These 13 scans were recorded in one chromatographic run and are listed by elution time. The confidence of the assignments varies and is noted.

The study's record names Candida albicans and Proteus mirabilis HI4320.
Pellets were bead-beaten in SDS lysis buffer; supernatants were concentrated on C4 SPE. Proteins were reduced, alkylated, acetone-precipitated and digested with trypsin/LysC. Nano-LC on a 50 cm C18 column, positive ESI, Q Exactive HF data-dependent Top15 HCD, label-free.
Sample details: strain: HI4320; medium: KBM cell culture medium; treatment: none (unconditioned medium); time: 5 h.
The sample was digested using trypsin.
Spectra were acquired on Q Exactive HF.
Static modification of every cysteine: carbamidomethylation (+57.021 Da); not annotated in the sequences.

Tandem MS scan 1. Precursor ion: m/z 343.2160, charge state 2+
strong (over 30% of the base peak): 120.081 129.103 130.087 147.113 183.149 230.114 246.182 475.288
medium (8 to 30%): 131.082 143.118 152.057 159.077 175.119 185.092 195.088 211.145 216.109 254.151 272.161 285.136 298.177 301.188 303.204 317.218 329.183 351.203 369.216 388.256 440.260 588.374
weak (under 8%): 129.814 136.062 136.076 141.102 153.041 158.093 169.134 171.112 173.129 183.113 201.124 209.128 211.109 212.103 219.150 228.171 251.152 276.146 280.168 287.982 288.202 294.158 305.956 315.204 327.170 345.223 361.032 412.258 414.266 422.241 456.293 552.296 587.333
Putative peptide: PISAAVK 0.99
Assignments:
y1+	147.113
y2+	246.182
y3+	317.218
y4+	388.256
y5+	475.288
y6+	588.374
b2+	211.145
b3+	298.177
b4+	369.216
y1-H2O+	129.103
y1-NH3+	130.087
y2-H2O+	228.171
b3-H2O+	280.168
b4-H2O+	351.203
b5-H2O+	422.241
a2+	183.149
SA-CO internal	131.082
AV-CO internal	143.118
SA internal	159.077
AV internal	171.112
IS-CO internal	173.129
IS-H2O internal	183.113
IS internal	201.124
SAA-H2O internal	212.103
SAA internal	230.114
ISA-H2O internal	254.151
ISA internal	272.161
SAAV internal	329.183

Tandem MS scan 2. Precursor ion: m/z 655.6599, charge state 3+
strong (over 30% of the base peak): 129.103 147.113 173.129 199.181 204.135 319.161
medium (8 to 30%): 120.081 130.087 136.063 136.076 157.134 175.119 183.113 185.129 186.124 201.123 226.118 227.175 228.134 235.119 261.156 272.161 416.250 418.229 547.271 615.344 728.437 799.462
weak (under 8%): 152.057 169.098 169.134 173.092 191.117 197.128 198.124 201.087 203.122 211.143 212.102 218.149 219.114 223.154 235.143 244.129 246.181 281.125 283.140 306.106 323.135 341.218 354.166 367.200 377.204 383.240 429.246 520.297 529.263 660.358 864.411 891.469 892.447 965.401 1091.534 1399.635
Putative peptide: IINPQNGHTTNN(+0.98)IEVDGK 0.30 or IINPQN(+0.98)GHTTNNIEVDGK 0.30 or IINPQNGHTTN(+0.98)NIEVDGK 0.25
Assignments for the first candidate:
y1+	147.113
y2+	204.135
y3+	319.161
y4+	418.229
y5+	547.271
y6+	660.358
y13+	1399.635
b2+	227.175
b3+	341.218
y1-H2O+	129.103
y1-NH3+	130.087
y2-H2O+	186.124
y5-H2O+	529.263
a2+	199.181

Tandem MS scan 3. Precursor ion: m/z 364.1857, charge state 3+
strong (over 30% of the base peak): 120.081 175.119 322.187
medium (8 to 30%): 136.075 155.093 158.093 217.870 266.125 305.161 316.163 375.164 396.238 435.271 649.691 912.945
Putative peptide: HQAGDFLFR 0.99
Assignments:
y1+	175.119
y2+	322.187
y3+	435.271
b2+	266.125
y1-NH3+	158.093
y2-NH3+	305.161
immonium F	120.081

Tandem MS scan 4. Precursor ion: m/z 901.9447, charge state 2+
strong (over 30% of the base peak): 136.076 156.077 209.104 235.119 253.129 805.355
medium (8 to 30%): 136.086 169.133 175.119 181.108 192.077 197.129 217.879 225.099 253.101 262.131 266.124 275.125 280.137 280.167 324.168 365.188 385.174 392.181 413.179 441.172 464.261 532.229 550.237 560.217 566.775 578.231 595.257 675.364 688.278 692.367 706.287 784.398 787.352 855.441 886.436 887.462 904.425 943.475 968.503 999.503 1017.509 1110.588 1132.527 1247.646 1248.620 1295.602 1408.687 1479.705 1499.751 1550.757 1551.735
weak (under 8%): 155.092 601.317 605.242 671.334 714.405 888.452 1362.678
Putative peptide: TSN(+0.98)HHQVVIDYLAAHP 0.95
Assignments:
y2+	253.129
y3+	324.168
y13+	1499.751
b4+	441.172
b5+	578.231
b6+	706.287
b7+	805.355
b8+	904.425
b9+	1017.509
b10+	1132.527
b10++	566.775
b11+	1295.602
b12+	1408.687
b13+	1479.705
b14+	1550.757
y2-H2O+	235.119
b5-H2O+	560.217
b6-H2O+	688.278
b7-H2O+	787.352
b9-H2O+	999.503
a4+	413.179
a5+	550.237
AAH internal	280.137
IDY internal	392.181
HQVV internal	464.261
immonium Y	136.076

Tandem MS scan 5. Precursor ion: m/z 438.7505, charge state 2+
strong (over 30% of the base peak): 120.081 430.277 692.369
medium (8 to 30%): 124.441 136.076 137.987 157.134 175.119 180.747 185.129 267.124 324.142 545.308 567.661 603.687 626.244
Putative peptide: LAFDLAAR 0.98
Assignments:
y1+	175.119
y4+	430.277
y5+	545.308
y6+	692.369
b2+	185.129
a2+	157.134
immonium F	120.081

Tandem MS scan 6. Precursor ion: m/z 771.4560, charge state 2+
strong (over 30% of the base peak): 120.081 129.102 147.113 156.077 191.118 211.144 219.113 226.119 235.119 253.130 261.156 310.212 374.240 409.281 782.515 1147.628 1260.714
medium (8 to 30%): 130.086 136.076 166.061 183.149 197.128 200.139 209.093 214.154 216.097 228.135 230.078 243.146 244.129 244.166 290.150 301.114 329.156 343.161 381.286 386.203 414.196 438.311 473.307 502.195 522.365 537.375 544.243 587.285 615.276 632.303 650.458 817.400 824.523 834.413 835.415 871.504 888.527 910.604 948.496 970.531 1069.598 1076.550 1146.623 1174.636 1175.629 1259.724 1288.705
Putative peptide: AFAN(+0.98)NLKPIVVINK 0.85 or AFANN(+0.98)LKPIVVINK 0.10
Assignments for the first candidate:
y1+	147.113
y2+	261.156
y3+	374.240
y4+	473.307
y7+	782.515
y8+	910.604
b2+	219.113
b3+	290.150
b6+	632.303
b9+	970.531
b10+	1069.598
y1-H2O+	129.102
y1-NH3+	130.086
y2-H2O+	243.146
y2-NH3+	244.129
b5-NH3+	502.195
b6-NH3+	615.276
a2+	191.118
AN(+0.98)N internal	301.114
PIV internal	310.212
N(+0.98)NL internal	343.161
PIVV internal	409.281
AN(+0.98)NL internal	414.196
PIVVI internal	522.365
immonium F	120.081

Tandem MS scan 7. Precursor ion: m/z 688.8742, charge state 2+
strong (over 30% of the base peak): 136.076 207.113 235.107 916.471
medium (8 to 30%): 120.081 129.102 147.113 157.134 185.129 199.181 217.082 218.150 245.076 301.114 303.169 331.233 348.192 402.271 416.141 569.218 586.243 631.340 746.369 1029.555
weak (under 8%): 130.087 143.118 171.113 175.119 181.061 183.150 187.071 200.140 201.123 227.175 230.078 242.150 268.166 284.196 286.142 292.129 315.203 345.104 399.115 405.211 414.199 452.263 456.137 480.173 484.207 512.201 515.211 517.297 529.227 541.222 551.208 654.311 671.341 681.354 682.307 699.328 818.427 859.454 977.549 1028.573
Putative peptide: YAIIGLDNDAIAK 0.99
Assignments:
y1+	147.113
y2+	218.150
y3+	331.233
y4+	402.271
y5+	517.297
y6+	631.340
y7+	746.369
y8+	859.454
y9+	916.471
y10+	1029.555
b2+	235.107
b3+	348.192
y1-H2O+	129.102
y1-NH3+	130.087
y2-H2O+	200.140
y2-NH3+	201.123
a2+	207.113
IG-CO internal	143.118
AI-CO internal	157.134
IG internal	171.113
AI internal	185.129
DA internal	187.071
II-CO internal	199.181
II internal	227.175
DN internal	230.078
IIG internal	284.196
GLD internal	286.142
NDA internal	301.114
DND internal	345.104
NDAI internal	414.199
DNDA internal	416.141
immonium Y	136.076

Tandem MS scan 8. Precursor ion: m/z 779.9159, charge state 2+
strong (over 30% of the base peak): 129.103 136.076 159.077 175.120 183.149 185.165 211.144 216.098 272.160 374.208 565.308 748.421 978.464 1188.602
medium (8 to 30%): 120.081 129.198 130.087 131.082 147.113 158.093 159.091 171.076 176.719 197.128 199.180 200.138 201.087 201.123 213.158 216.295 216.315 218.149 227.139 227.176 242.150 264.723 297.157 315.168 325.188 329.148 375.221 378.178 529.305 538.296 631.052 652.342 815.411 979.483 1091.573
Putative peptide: SAIVPLYYYVNTR 0.99
Assignments:
y1+	175.120
y5+	652.342
y6+	815.411
y7+	978.464
y8+	1091.573
y9+	1188.602
b2+	159.077
b3+	272.160
y1-NH3+	158.093
a2+	131.082
VNT-H2O internal	297.157
VNT internal	315.168
PLY internal	374.208
immonium Y	136.076

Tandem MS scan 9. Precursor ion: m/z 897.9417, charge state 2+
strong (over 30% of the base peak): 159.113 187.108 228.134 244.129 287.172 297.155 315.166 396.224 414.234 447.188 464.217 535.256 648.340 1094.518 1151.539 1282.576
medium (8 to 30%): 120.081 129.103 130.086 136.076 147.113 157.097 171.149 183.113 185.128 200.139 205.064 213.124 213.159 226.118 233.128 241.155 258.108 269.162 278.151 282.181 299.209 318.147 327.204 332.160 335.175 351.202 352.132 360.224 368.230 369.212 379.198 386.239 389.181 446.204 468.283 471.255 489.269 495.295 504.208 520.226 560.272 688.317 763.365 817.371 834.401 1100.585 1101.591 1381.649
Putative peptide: SVGAVVMGPYADLAEGMK 0.99
Assignments:
y1+	147.113
y2+	278.151
y3+	335.175
y4+	464.217
y5+	535.256
y6+	648.340
y7+	763.365
y8+	834.401
y10+	1094.518
y11+	1151.539
y12+	1282.576
y13+	1381.649
b2+	187.108
b3+	244.129
b4+	315.166
b5+	414.234
y1-H2O+	129.103
y1-NH3+	130.086
y3-NH3+	318.147
y4-H2O+	446.204
y4-NH3+	447.188
y8-NH3+	817.371
b3-H2O+	226.118
b4-H2O+	297.155
b5-H2O+	396.224
b6-H2O+	495.295
a2+	159.113
a4+	287.172
a5+	386.239
VG internal	157.097
LA internal	185.128
VGA internal	228.134
AEG internal	258.108
VGAV internal	327.204
PYA internal	332.160
GPYA internal	389.181
PYADL internal	560.272
immonium Y	136.076

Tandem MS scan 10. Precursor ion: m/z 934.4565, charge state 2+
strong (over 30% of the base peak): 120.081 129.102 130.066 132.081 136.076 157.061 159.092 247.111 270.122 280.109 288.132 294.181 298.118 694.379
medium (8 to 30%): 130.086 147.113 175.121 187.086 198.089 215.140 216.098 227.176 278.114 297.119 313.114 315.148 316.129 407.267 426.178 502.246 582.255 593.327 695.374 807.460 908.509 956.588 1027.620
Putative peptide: EWQSN(+0.98)GGTVTITADLFK 0.90
Assignments:
y1+	147.113
y2+	294.181
y3+	407.267
y5+	593.327
y6+	694.379
y7+	807.460
y8+	908.509
b2+	316.129
y1-H2O+	129.102
y1-NH3+	130.086
b2-H2O+	298.118
b3-H2O+	426.178
a2+	288.132
QS-H2O internal	198.089
TI internal	215.140
QS internal	216.098
immonium F	120.081
immonium W	159.092

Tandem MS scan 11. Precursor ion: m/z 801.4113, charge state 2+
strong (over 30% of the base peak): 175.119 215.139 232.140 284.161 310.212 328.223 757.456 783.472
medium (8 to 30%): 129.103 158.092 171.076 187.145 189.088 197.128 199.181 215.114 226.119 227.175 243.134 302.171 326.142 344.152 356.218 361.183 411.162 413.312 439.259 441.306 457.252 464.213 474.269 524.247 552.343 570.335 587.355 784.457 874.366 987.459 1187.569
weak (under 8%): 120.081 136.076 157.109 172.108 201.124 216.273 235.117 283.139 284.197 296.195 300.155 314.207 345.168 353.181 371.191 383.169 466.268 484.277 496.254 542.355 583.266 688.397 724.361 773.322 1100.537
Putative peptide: STLLSLITGDHPQGY 0.90
Assignments:
y4+	464.213
y7+	773.322
y8+	874.366
y9+	987.459
y10+	1100.537
y11+	1187.569
b2+	189.088
b3+	302.171
b2-H2O+	171.076
b3-H2O+	284.161
b5-H2O+	484.277
immonium Y	136.076

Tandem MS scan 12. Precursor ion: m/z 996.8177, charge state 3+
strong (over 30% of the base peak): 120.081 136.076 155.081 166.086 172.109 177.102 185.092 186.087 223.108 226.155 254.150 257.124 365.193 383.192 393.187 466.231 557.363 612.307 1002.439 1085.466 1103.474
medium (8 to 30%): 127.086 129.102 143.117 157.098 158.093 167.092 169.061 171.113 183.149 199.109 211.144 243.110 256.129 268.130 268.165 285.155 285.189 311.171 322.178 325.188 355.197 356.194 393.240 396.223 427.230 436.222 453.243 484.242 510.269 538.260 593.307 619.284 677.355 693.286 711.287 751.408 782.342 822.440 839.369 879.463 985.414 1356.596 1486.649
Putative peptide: TPGHPEYGYTPGVETTTGPLGQGIANAVGF 0.90
Assignments:
y1+	166.086
y2+	223.108
y3+	322.178
b2+	199.109
b3+	256.129
b4+	393.187
b6+	619.284
b7+	782.342
b8+	839.369
b9+	1002.439
b10+	1103.474
b13+	1356.596
b10-H2O+	1085.466
a2+	171.113
a4+	365.193
GQG internal	243.110
PGV internal	254.150
ANA internal	257.124
GPL internal	268.165
NAV internal	285.155
GPLG internal	325.188
TPGV internal	355.197
LGQG internal	356.194
PGVE internal	383.192
PLGQ internal	396.223
PLGQG internal	453.243
PGVET internal	484.242
immonium F	120.081
immonium Y	136.076

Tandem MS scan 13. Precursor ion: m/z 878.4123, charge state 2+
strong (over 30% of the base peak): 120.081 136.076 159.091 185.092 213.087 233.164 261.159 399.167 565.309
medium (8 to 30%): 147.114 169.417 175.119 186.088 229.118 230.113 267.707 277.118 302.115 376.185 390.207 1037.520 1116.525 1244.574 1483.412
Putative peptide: PDWIQTGFMDYLNR 0.90
Assignments:
y1+	175.119
y4+	565.309
y9+	1116.525
y10+	1244.574
b2+	213.087
b3+	399.167
a2+	185.092
QT internal	230.113
DW internal	302.115
immonium F	120.081
immonium Y	136.076
immonium W	159.091